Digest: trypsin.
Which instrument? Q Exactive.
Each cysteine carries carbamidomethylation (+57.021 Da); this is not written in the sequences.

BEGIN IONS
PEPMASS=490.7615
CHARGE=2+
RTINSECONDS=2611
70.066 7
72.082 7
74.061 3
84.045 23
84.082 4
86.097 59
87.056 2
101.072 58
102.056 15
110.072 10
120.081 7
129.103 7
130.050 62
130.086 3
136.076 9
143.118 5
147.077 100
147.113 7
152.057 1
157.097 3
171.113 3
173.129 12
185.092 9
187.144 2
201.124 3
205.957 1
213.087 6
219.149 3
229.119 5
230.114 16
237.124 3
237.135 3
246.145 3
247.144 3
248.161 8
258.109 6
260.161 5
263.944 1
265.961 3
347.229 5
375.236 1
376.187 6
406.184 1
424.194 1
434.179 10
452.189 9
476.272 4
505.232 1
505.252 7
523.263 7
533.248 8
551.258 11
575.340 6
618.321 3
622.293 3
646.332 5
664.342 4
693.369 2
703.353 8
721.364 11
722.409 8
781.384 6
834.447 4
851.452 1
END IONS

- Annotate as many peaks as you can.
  [(147.077, "y1"), (130.050, "y1-NH3"), (86.097, "imm(L/I)"), (101.072, "imm(Q)"), (84.045, "imm(E-H2O)"), (102.056, "a1"), (551.258, "b5"), (721.364, "b7"), (110.072, "imm(H)"), (434.179, "b4-H2O"), (452.189, "b4"), (703.353, "b7-H2O"), (533.248, "b5-H2O"), (523.263, "a5"), (72.082, "imm(V)"), (143.118, "internal IG-CO"), (646.332, "b6-H2O"), (260.161, "y2"), (664.342, "b6"), (834.447, "b8"), (237.135, "internal HV"), (171.113, "internal IG"), (693.369, "a7"), (424.194, "a4")]

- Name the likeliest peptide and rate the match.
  {"EGQHVIGLQ": "secure, 98%"}